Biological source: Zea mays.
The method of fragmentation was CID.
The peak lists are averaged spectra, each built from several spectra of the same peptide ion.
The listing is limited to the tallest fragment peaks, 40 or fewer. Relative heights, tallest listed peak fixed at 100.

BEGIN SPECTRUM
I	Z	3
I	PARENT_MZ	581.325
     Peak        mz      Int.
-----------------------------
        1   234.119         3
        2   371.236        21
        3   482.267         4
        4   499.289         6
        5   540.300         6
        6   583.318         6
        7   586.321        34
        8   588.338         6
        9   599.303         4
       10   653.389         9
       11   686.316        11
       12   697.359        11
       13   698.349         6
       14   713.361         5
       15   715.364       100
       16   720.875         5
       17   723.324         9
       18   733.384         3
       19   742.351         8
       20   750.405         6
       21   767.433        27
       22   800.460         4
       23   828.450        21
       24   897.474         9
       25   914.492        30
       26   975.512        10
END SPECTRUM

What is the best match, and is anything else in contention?
LAVQQLNFIESQPVR - very strong

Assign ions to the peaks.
{"y3+ +PVR": 371.24, "y4+ +Q": 499.29, "y5+ +S": 586.32, "y6+ +E": 715.36, "y7+ +I": 828.45, "y8+ +F": 975.51, "b5+": 540.30, "b6+ +L": 653.39, "b7+ +N": 767.43, "b8+ +F": 914.49, "y4-NH3+": 482.27, "y6-H2O+": 697.36, "y6-NH3+": 698.35, "y12-H2O++": 720.88, "b7-NH3+": 750.41, "b8-NH3+": 897.47}

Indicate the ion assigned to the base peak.
Identity of m/z 715.364: y6+ - the last 6 residues (ESQPVR), charge 1+.

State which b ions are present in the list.
b5, b6, b7 and b8.